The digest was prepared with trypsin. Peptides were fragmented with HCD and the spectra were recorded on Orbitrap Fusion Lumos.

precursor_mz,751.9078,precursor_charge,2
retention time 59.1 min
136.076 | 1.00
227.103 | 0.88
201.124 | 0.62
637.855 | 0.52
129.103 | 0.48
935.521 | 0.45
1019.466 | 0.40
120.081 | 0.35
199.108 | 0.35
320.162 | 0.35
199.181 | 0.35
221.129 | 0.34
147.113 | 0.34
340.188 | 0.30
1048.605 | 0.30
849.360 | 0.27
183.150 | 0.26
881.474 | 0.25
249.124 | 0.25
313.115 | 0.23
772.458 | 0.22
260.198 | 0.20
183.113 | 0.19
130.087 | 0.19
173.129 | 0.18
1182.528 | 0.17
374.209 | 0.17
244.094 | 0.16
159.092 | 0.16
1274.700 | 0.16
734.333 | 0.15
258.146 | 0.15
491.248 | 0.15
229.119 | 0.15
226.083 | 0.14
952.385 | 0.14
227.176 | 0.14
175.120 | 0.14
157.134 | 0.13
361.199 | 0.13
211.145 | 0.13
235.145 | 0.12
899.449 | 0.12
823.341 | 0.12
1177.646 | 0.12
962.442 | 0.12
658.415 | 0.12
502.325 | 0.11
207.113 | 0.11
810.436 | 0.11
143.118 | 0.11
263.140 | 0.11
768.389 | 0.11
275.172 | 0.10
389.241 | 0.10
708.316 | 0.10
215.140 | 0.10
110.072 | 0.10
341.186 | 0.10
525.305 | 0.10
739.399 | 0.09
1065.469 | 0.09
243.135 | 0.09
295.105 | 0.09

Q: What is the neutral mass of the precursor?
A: 1501.801 Da, i.e. (m/z − 1.00728) × 2.

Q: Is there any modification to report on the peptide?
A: No.

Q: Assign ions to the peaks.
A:
ion	m/z
y1	147.113
y2	260.198
y3	389.241
y4	502.325
y6	658.415
y7	772.458
y8	935.521
y9	1048.605
y10	1177.646
y11	1274.700
y11++	637.855
b2	229.119
y1-H2O	129.103
y1-NH3	130.087
a2	201.124
int(PEI)	340.188
Imm-Y	136.076

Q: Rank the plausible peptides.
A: EVPEIYNGVIEIK - 0.99

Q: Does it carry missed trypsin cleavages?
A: Missed cleavages: none.